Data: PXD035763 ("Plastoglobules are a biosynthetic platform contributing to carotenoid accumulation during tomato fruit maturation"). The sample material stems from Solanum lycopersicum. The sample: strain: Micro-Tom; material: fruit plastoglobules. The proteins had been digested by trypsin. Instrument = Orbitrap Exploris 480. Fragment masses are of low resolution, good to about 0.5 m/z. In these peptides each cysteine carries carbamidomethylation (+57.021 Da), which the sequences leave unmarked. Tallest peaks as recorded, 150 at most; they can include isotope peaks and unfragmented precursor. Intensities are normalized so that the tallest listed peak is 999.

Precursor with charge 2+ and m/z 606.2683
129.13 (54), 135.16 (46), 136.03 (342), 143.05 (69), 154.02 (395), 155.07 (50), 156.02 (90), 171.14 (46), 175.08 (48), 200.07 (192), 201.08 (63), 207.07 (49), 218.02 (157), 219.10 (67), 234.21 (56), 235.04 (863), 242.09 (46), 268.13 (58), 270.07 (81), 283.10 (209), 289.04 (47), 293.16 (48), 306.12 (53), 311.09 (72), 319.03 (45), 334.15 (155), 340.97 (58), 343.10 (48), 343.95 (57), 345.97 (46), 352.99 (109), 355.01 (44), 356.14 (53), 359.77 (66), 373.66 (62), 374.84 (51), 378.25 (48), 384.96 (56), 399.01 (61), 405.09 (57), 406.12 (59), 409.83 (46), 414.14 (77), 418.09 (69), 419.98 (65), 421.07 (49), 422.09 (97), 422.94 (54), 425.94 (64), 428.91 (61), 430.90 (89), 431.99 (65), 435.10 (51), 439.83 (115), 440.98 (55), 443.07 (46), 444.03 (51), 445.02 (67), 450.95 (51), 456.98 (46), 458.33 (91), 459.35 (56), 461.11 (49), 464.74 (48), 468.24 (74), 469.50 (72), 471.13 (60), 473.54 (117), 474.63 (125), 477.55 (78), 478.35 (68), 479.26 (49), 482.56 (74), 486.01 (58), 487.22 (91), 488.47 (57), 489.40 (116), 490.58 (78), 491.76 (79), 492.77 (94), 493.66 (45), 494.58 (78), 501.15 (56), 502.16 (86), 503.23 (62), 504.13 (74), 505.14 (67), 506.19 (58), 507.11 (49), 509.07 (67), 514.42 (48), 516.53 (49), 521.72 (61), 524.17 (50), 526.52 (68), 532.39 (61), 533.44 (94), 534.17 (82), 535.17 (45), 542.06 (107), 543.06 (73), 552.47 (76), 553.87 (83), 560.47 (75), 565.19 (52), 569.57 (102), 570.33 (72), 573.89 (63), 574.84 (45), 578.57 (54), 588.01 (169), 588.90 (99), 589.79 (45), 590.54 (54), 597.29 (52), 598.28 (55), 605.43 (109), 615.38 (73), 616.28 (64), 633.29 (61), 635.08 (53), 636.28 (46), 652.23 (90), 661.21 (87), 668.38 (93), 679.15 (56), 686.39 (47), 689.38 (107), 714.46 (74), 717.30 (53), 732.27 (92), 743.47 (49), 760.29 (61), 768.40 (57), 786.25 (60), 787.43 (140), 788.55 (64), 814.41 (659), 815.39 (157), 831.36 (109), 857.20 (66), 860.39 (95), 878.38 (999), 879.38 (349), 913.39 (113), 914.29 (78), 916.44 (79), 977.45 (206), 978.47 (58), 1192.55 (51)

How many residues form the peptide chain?
Residues: 11.

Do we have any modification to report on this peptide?
Yes, record oxidation on M2 and oxidation on M7.

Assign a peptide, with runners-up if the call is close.
SM[Oxidation]VPESM[Oxidation]EAAK
Reliability: 99%

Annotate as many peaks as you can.
129.13 -> y1-H2O, 200.07 -> y2-H2O, 207.07 -> a2, 218.02 -> y2 or b2-NH3, 235.04 -> b2, 283.10 -> y5(2+), 306.12 -> a3, 334.15 -> b3, 439.83 -> y8(2+), 489.40 -> y9(2+), 553.87 -> y10-H2O(2+), 565.19 -> y5, 652.23 -> y6, 860.39 -> y8-H2O, 878.38 -> y8, 879.38 -> y8 isotope, 977.45 -> y9, 978.47 -> y9 isotope

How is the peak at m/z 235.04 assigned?
Identity of m/z 235.04: b2 - the first 2 residues (SM), charge 1+.

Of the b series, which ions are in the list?
b2 and b3.

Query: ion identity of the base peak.
The peak at m/z 878.38 is assigned to y8, which represents the last 8 residues (PESMEAAK), charge 1+.